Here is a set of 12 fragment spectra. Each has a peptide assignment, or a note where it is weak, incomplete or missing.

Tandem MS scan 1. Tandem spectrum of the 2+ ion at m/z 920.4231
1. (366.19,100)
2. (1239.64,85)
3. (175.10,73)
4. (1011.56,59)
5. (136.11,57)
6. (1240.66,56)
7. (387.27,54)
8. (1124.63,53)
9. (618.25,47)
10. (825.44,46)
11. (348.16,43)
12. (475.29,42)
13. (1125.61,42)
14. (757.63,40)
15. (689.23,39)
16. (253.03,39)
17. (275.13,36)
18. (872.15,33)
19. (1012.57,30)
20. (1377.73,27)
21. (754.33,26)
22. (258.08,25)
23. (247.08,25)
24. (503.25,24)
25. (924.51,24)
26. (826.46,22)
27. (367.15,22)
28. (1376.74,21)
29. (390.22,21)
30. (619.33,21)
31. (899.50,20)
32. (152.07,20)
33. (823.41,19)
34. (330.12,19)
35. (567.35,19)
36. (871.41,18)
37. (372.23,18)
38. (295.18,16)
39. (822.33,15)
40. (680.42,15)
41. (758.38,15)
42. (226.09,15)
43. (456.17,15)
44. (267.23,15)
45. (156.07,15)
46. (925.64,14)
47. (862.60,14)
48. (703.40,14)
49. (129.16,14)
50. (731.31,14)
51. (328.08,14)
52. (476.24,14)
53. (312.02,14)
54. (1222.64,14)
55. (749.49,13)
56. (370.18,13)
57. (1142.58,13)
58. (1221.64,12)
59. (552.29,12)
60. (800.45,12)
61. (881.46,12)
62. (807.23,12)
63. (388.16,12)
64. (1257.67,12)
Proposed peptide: VEHHDLSVAGLQS(+79.97)PDR (very strong, 99%)
Fragment annotation:
175.10: y1
387.27: y3
1222.64: y11
366.19: b3
503.25: b4
618.25: b5
731.31: b6
370.18: y3-NH3
456.17: y4-H3PO4
754.33: y7-H3PO4
825.44: y8-H3PO4
924.51: y9-H3PO4
1011.56: y10-H3PO4
1124.63: y11-H3PO4
1239.64: y12-H3PO4
1376.74: y13-H3PO4
757.63: y14-H3PO4^2
348.16: b3-H2O
800.45: b7-H2O
899.50: b8-H2O
475.29: a4
703.40: a6
367.15: b3 iso1
388.16: y3 iso1
619.33: b5 iso1
826.46: y8-H3PO4 iso1
925.64: y9-H3PO4 iso1
1012.57: y10-H3PO4 iso1
1125.61: y11-H3PO4 iso1
1240.66: y12-H3PO4 iso1

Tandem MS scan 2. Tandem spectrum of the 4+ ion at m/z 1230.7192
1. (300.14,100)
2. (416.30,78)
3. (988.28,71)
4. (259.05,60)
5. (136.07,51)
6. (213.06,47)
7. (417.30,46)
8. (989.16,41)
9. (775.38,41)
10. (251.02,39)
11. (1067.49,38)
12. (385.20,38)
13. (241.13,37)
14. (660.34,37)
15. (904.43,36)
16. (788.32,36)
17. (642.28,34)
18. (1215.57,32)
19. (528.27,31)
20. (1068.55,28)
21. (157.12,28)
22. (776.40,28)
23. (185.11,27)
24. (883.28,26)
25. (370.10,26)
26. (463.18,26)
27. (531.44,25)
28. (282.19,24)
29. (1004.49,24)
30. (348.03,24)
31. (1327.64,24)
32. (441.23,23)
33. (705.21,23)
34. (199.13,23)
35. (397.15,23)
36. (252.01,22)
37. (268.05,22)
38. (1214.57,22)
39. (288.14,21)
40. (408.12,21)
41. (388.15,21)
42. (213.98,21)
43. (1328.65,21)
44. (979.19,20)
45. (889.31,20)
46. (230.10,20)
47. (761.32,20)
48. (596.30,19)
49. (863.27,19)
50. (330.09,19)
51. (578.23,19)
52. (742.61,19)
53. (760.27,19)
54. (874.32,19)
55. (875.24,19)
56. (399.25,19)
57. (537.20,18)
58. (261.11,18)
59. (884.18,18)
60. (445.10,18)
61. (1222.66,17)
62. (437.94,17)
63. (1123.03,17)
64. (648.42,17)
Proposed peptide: unassigned

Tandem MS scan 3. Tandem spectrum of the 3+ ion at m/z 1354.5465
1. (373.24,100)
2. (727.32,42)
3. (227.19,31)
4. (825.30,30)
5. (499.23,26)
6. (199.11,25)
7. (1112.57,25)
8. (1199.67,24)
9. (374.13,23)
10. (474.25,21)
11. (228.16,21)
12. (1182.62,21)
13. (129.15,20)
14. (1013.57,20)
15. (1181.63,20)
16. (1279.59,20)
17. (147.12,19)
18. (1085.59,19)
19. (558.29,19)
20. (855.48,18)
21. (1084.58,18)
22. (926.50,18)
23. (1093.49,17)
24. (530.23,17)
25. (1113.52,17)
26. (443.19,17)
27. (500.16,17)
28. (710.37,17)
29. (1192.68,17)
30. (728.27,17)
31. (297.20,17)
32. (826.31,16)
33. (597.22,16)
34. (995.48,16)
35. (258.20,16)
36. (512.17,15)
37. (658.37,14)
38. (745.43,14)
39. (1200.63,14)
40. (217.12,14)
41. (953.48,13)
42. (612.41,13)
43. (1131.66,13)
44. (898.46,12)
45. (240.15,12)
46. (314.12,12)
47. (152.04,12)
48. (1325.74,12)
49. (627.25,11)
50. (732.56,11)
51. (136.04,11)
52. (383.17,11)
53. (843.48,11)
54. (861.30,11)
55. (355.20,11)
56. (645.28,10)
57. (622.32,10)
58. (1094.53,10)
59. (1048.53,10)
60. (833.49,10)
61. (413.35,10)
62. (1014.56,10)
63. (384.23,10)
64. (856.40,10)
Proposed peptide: unidentified

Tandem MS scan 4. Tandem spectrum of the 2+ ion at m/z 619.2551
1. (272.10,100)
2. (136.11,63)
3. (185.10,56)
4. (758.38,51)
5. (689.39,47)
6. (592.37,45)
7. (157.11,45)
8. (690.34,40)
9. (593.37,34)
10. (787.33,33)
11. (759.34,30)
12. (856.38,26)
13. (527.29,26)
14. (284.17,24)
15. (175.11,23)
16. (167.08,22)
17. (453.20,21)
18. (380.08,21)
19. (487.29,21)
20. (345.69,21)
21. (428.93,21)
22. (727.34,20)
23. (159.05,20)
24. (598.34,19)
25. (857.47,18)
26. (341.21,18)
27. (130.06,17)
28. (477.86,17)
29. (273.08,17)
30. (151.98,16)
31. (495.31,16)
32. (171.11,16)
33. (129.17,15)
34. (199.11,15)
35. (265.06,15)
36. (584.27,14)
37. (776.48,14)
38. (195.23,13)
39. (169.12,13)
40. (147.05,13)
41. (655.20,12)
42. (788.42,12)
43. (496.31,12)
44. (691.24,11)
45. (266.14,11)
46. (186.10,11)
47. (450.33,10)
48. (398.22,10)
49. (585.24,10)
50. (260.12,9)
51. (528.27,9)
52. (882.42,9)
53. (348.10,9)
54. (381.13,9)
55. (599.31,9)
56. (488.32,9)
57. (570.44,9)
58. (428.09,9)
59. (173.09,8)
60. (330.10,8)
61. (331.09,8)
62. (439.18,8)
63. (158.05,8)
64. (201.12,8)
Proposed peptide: SPVPS(+79.97)PPGS(+79.97)PR (very strong, 99%)
Fragment annotation:
175.11: y1
272.10: y2
439.18: y3
690.34: y6
345.69: y6^2
477.86: y8^2
185.10: b2
284.17: b3
341.21: y3-H3PO4
398.22: y4-H3PO4
495.31: y5-H3PO4
592.37: y6-H3PO4
856.38: y8-H3PO4
167.08: b2-H2O
450.33: b5-H3PO4
157.11: a2
570.44: parent-H3PO4^2
691.24: y6 iso1
857.47: y8-H3PO4 iso1

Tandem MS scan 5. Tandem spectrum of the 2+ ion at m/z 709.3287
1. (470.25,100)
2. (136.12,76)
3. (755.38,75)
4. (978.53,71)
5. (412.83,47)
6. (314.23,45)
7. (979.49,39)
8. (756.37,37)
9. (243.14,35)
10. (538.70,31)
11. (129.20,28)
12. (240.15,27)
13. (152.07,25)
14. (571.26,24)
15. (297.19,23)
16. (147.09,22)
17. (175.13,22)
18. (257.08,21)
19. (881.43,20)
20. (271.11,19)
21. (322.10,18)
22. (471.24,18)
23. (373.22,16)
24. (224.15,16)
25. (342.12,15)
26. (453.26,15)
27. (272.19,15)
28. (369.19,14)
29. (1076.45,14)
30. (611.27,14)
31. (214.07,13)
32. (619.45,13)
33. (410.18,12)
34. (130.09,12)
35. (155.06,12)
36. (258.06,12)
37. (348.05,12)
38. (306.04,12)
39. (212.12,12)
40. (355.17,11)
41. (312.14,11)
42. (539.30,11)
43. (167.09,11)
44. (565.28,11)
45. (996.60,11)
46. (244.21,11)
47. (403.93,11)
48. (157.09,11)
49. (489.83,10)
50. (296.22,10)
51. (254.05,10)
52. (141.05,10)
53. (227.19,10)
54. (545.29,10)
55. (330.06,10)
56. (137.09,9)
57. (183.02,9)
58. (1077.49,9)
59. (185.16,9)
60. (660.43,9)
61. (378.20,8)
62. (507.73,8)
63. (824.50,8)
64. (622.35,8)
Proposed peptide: GGVGAPGS(+79.97)PSTPPTR (very strong, 99%)
Fragment annotation:
175.13: y1
373.22: y3
470.25: y4
571.26: y5
755.38: y7
378.20: y7^2
1076.45: y10
538.70: y10^2
214.07: b3
271.11: b4
342.12: b5
157.09: y1-H2O
355.17: y3-H2O
453.26: y4-NH3
824.50: y8-H3PO4
412.83: y8-H3PO4^2
881.43: y9-H3PO4
978.53: y10-H3PO4
565.28: b8-H3PO4
243.14: a4
314.23: a5
660.43: parent-H3PO4^2
471.24: y4 iso1
756.37: y7 iso1
1077.49: y10 iso1

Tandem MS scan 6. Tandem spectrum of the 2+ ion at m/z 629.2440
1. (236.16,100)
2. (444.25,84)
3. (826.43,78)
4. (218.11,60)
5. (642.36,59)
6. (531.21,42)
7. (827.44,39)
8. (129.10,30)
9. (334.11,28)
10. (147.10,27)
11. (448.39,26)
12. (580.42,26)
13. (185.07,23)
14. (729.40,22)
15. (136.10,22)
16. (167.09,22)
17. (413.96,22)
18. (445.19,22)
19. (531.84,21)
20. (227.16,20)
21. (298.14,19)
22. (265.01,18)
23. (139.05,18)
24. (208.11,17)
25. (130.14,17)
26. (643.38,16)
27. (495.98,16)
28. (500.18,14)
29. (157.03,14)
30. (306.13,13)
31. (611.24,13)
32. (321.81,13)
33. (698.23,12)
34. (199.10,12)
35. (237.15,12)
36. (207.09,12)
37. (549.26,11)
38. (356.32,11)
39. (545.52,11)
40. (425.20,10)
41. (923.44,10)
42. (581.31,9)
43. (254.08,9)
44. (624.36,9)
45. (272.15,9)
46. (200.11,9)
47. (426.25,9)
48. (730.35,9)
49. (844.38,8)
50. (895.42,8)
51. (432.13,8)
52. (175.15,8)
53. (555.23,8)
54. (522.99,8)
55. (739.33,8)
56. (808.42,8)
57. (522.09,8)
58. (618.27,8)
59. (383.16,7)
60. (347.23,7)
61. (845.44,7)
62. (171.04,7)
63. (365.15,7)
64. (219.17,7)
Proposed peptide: S(+79.97)PS(+79.97)PSPTPEAK (very strong, 99%)
Fragment annotation:
147.10: y1
218.11: y2
347.23: y3
444.25: y4
642.36: y6
321.81: y6^2
729.40: y7
365.15: y7^2
826.43: y8
265.01: b2
432.13: b3
129.10: y1-H2O
624.36: y6-H2O
808.42: y8-H2O
895.42: y9-H3PO4
448.39: y9-H3PO4^2
167.09: b2-H3PO4
334.11: b3-H3PO4
413.96: b3-H2O or y8^2
580.42: parent-H3PO4^2
445.19: y4 iso1
643.38: y6 iso1
730.35: y7 iso1
827.44: y8 iso1

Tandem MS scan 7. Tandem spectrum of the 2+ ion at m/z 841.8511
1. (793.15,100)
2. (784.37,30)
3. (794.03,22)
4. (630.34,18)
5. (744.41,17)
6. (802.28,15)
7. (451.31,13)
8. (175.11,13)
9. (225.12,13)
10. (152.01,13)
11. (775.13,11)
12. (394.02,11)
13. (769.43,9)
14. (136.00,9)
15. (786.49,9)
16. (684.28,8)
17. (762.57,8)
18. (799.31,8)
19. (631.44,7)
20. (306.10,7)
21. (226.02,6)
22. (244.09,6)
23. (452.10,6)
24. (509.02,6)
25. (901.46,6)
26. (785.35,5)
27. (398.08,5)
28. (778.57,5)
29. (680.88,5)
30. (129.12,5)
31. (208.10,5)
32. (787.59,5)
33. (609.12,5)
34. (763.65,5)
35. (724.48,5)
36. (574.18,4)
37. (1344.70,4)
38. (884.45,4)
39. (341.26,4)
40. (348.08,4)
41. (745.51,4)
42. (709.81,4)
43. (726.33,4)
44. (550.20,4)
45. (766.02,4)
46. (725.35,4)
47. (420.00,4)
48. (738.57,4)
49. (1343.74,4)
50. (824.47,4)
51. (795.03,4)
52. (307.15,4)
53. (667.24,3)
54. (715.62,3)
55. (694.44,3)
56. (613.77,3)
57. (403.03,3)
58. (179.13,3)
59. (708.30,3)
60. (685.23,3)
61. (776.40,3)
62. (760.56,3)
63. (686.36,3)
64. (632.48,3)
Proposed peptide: HSSGS(+79.97)MDDRPSISAR (moderate, 80%); else HSS(+79.97)GSMDDRPSISAR (very weak, 20%)
The fragments leave the site open.
Fragment annotation for the leading candidate:
175.11: y1
630.34: y6
786.49: y7
394.02: y7^2
901.46: y8
451.31: y8^2
225.12: b2
667.24: b6
769.43: y7-NH3
884.45: y8-NH3
680.88: y13-H3PO4^2
724.48: y14-H3PO4^2
208.10: b2-NH3
684.28: b7-H3PO4
799.31: b8-H3PO4
341.26: a4
793.15: parent-H3PO4^2
631.44: y6 iso1
685.23: b7-H3PO4 iso1
787.59: y7 iso1

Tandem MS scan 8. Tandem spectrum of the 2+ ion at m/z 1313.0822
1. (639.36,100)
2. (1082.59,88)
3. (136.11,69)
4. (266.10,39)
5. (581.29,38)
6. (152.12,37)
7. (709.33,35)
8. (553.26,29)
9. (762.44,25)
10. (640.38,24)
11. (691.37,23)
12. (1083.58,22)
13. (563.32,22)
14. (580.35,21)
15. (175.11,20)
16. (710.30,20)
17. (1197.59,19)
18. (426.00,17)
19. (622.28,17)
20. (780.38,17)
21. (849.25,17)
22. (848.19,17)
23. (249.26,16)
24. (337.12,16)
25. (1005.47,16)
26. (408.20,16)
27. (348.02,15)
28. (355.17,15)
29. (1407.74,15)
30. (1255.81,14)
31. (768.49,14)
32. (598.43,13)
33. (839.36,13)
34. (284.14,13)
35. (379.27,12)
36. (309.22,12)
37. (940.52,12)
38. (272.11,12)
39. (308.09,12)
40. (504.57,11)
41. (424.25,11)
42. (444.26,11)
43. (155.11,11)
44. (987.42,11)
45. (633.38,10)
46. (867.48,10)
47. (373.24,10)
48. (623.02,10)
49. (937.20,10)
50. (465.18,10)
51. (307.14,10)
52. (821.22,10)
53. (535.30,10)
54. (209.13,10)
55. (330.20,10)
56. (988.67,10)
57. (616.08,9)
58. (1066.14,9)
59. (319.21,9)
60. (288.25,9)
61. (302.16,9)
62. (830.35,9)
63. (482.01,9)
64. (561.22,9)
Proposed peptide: ETAAAHQASSS(+79.97)PPIDAATAEPYGFR (weak, 50%); else ETAAAHQASS(+79.97)SPPIDAATAEPYGFR (weak, 40%); else ETAAAHQAS(+79.97)SSPPIDAATAEPYGFR (very weak, 5%)
The fragments leave the site open.
Fragment annotation for the leading candidate:
175.11: y1
379.27: y3
639.36: y5
768.49: y6
839.36: y7
940.52: y8
1082.59: y10
1197.59: y11
1407.74: y13
302.16: b3
373.24: b4
444.26: b5
581.29: b6
709.33: b7
780.38: b8
867.48: b9
622.28: y5-NH3
284.14: b3-H2O
355.17: b4-H2O
563.32: b6-H2O
691.37: b7-H2O
762.44: b8-H2O
553.26: a6
136.11: imm(Y)
640.38: y5 iso1
710.30: b7 iso1
1083.58: y10 iso1

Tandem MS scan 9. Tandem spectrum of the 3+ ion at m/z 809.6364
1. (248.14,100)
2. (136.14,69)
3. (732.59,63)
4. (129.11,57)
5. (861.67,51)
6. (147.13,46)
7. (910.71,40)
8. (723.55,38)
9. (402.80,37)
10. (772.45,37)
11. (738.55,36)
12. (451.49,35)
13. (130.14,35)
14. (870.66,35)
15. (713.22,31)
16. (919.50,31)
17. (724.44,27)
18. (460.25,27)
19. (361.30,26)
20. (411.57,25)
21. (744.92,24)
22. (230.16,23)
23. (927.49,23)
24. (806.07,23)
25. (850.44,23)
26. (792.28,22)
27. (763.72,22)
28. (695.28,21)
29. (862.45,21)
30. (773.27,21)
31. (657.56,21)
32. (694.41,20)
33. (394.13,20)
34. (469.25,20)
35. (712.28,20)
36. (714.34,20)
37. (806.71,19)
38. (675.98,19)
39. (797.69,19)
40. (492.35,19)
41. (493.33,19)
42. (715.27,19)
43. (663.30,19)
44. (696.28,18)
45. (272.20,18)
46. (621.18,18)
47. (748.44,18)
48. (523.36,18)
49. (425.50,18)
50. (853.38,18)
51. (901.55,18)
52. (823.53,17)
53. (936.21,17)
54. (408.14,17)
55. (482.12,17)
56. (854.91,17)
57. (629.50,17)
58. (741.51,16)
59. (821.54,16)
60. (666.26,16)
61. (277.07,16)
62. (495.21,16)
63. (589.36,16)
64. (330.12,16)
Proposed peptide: EDDRSQHS(+79.97)S(+79.97)GNGNDFEMITK (weak, 40%); else EDDRS(+79.97)QHSS(+79.97)GNGNDFEMITK (very weak, 35%); else EDDRS(+79.97)QHS(+79.97)SGNGNDFEMITK (very weak, 15%)
The fragments leave the site open.
Fragment annotation for the leading candidate:
147.13: y1
248.14: y2
361.30: y3
492.35: y4
129.11: y1-H2O
230.16: y2-H2O
713.22: b6-H2O
850.44: b7-H2O
469.25: b8-H3PO4^2
854.91: b15-H3PO4^2
919.50: b16-H3PO4^2
621.18: y5 or b10-H2O^2

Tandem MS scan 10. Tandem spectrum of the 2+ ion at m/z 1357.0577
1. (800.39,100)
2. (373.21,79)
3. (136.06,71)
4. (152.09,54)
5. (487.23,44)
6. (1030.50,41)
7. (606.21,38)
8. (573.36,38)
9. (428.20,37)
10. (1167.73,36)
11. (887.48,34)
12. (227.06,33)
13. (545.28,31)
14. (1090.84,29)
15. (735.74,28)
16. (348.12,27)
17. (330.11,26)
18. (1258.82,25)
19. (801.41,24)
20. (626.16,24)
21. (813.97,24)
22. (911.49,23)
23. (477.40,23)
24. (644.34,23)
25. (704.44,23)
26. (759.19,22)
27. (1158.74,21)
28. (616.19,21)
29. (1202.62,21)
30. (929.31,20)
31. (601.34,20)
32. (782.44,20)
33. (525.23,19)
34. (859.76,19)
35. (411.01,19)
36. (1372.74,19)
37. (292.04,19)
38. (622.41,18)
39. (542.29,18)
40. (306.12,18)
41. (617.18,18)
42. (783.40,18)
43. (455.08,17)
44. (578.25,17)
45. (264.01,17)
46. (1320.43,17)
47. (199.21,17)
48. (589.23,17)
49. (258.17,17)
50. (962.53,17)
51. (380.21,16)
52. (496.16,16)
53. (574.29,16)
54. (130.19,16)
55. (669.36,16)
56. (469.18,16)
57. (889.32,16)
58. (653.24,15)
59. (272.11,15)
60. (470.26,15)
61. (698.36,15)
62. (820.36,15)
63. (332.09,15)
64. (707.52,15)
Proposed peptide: S(+79.97)PDPGHANEPQMGLGDTEPSENPEK (very strong, 99%)
Fragment annotation:
373.21: y3
487.23: y4
616.19: y5
800.39: y7
1030.50: y9
1202.62: y11
1372.74: y13
1167.73: y22^2
380.21: b3
258.17: y2-H2O
782.44: y7-H2O
911.49: y8-H2O
573.36: b6-H3PO4
653.24: b6-H2O
644.34: b7-H3PO4
887.48: b9-H3PO4
622.41: b12-H3PO4^2
707.52: b14-H3PO4^2
929.31: y8 or y17^2
574.29: b6-H3PO4 iso1
801.41: y7 iso1

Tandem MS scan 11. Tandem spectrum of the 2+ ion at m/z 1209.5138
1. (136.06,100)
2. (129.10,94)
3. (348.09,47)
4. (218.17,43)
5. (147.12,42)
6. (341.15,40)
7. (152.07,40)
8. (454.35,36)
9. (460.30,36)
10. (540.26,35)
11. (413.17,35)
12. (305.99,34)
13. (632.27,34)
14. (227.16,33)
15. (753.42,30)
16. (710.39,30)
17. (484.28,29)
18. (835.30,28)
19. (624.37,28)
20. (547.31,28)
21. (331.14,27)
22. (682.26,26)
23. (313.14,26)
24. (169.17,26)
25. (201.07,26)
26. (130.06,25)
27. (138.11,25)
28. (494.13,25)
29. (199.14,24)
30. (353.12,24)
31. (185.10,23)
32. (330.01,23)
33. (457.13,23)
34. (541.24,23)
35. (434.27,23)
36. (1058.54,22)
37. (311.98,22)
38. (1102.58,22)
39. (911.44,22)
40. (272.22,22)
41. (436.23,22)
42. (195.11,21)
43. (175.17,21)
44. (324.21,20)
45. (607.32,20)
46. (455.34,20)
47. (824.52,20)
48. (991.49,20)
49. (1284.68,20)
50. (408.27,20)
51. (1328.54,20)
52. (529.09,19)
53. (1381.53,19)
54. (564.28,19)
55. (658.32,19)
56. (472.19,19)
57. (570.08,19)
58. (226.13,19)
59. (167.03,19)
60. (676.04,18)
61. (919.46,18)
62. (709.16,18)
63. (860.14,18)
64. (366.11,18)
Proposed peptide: no confident match

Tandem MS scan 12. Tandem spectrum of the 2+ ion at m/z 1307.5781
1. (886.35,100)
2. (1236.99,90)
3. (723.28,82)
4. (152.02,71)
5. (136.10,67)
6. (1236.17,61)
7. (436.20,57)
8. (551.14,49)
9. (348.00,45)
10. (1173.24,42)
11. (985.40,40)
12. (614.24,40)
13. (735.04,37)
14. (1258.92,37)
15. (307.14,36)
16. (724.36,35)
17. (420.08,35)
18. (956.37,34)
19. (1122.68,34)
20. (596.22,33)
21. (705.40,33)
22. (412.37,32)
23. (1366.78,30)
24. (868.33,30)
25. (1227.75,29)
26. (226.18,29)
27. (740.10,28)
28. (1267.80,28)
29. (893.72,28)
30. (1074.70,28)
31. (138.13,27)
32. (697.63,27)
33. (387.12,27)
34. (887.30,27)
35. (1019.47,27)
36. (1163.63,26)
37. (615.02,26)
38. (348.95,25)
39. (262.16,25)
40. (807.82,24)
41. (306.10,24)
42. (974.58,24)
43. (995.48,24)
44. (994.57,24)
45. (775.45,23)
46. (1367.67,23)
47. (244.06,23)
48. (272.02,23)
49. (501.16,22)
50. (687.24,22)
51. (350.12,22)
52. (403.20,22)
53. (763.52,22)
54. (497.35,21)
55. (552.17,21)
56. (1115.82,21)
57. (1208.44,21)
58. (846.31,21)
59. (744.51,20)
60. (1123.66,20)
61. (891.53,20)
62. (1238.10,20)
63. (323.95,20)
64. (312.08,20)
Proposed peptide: unassigned

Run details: This one is from Mus musculus. Spectra were acquired on Orbitrap Fusion Lumos. Expect fragment mass errors of up to 0.5 m/z.